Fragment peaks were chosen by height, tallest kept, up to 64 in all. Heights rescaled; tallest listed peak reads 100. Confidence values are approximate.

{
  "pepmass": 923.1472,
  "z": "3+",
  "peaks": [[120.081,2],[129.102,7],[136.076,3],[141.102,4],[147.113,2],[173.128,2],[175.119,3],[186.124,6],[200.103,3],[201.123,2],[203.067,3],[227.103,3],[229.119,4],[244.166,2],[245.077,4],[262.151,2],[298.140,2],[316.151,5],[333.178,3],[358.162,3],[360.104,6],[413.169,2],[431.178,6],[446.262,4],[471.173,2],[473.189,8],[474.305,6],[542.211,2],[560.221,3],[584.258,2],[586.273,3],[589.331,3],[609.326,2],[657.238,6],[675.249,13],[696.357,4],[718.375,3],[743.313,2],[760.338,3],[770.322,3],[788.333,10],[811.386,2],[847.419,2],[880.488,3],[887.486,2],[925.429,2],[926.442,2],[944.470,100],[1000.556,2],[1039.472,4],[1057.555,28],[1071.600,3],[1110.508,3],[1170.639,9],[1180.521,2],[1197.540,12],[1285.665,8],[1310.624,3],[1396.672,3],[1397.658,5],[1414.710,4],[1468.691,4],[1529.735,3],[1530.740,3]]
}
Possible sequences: no peptide assigned

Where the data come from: Derived from Borreliella burgdorferi. Recorded for this sample: run type: fraction series; strain: B31-5A4; extract: total proteome, high pH reversed-phase fractionation; fraction: fraction 14.